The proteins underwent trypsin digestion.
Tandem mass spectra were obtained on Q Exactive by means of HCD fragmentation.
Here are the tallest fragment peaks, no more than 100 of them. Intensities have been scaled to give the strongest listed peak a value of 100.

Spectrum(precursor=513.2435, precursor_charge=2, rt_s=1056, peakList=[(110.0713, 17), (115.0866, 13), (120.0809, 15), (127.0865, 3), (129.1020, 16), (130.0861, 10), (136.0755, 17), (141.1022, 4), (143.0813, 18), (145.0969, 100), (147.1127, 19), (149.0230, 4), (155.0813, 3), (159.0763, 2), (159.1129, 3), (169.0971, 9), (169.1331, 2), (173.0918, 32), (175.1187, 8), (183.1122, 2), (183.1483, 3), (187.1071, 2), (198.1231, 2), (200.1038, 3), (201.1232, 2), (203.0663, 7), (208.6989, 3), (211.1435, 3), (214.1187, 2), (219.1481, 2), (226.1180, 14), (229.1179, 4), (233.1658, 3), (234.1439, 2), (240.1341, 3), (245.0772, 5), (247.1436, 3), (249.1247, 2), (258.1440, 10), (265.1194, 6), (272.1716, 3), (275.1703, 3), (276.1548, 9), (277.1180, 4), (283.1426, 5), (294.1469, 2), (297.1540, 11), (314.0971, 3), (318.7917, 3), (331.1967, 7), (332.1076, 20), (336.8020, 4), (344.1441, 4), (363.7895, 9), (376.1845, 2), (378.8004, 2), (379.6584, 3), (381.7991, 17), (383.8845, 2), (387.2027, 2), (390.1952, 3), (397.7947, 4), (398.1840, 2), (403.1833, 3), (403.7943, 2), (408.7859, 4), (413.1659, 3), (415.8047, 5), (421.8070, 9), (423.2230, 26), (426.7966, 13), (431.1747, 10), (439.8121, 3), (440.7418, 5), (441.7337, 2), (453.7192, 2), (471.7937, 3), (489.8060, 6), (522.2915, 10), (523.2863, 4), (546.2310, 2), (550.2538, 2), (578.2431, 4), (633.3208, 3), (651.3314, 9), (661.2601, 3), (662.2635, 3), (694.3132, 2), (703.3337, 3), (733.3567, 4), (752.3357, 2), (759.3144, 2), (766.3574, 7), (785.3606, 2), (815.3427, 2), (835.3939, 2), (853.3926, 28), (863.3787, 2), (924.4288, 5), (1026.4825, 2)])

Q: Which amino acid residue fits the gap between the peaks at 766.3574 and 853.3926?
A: Delta = 87.0352; match: serine (S) (residue mass 87.0320).

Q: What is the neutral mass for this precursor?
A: That works out to 1024.472 Da: (m/z − 1.00728) × 2.

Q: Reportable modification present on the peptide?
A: No, none to report.

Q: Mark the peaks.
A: 147.1127 = y1+ | 276.1548 = y2+ | 423.2230 = y3+ | 522.2915 = y4+ | 651.3314 = y5+ | 766.3574 = y6+ | 853.3926 = y7+ | 924.4288 = y8+ | 173.0918 = b2+ | 129.1020 = y1-H2O+ | 130.0861 = y1-NH3+ | 258.1440 = y2-H2O+ | 633.3208 = y5-H2O+ | 155.0813 = b2-H2O+ | 145.0969 = a2+ | 159.0763 = int. AS | 201.1232 = int. EV-CO | 203.0663 = int. SD | 219.1481 = int. VF-CO | 229.1179 = int. EV | 245.0772 = int. DE | 247.1436 = int. VF | 249.1247 = int. FE-CO | 277.1180 = int. FE | 314.0971 = int. SDE-H2O | 332.1076 = int. SDE | 344.1441 = int. DEV | 376.1845 = int. EVF | 431.1747 = int. SDEV | 120.0809 = Imm-F

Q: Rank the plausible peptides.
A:
1. TASDEVFEK, confident, 99%

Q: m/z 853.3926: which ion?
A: m/z 853.3926 = y7+; the last 7 residues (SDEVFEK), charge 1+.

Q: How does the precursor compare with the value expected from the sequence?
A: From the calculated m/z, 513.2429, an error of +1.1 ppm follows.